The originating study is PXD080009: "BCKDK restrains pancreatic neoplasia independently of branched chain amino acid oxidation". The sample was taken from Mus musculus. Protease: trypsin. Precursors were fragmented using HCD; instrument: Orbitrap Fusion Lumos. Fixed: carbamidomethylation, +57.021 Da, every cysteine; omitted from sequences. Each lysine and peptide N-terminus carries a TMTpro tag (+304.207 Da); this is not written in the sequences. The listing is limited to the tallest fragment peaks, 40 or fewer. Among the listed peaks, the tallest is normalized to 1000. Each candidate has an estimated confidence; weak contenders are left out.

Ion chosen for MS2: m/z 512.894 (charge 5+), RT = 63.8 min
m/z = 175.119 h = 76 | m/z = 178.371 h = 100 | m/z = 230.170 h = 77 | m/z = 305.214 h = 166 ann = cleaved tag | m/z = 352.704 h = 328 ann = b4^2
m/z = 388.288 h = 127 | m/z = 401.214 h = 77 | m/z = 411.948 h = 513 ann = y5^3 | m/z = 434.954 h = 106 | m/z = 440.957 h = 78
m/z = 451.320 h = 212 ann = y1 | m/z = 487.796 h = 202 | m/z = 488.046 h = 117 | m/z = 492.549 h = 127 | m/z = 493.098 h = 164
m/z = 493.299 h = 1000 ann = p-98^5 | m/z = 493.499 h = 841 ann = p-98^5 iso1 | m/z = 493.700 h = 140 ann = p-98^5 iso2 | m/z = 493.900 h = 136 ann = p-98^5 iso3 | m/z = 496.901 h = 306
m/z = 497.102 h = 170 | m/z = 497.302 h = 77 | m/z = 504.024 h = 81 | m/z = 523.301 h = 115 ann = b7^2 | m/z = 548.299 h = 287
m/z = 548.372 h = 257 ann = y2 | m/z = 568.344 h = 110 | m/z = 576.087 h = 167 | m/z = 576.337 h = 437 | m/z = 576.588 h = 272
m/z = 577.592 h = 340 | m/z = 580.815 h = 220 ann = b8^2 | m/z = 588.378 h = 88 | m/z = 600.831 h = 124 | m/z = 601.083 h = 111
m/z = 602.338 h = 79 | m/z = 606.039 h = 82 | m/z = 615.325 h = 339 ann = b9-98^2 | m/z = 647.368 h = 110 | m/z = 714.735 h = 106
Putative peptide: RAGDVLEDS(+79.97)PKRPK
Probability: 90%
Bond coverage: 6 of 13; Species: Mus musculus; Measured neutral mass: 2559.434 Da; Residues the ladder does not order: R1-D4, V5-E7, P10-R12